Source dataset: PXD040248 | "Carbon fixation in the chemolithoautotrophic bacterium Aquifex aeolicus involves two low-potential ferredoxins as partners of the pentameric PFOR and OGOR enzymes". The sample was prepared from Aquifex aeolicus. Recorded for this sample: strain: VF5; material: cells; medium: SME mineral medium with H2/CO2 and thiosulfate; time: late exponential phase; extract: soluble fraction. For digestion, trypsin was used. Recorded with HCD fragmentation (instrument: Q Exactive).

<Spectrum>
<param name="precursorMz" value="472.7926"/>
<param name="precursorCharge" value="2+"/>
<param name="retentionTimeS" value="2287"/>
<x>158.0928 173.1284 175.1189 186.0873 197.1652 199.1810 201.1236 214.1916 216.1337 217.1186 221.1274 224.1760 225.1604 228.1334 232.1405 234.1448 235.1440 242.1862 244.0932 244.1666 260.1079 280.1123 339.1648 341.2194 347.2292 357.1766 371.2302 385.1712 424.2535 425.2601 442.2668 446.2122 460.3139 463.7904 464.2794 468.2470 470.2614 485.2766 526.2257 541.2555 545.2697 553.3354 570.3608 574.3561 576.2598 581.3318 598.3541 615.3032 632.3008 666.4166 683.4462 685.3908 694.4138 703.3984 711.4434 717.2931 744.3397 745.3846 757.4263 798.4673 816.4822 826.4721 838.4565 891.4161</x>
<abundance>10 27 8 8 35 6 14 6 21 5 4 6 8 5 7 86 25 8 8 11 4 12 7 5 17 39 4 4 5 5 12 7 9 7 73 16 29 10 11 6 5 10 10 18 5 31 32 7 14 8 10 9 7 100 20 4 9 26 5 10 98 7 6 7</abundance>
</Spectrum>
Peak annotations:
234.1448: y2
347.2292: y3
460.3139: y4
574.3561: y5
703.3984: y6
816.4822: y7
242.1862: b2
371.2302: b3
485.2766: b4
598.3541: b5
711.4434: b6
798.4673: b7
216.1337: y2-H2O
217.1186: y2-NH3
685.3908: y6-H2O
224.1760: b2-H2O
225.1604: b2-NH3
468.2470: b4-NH3
581.3318: b5-NH3
694.4138: b6-NH3
214.1916: a2
570.3608: a5
683.4462: a6
463.7904: p-H2O²⁺
464.2794: p-NH3²⁺
173.1284: internal-IS-CO
201.1236: internal-IS
228.1334: internal-NL
244.0932: internal-EN
339.1648: internal-IEN-H2O
341.2194: internal-NLI
357.1766: internal-IEN
470.2614: internal-IENL
Top hit: KIENLISK (firm, 99%)
Elemental formula: C42H77N11O13
From protein: Flavin-dependent thymidylate synthase (thyX, O66883)
Protein positions: 233-240
Taxon: Aquifex aeolicus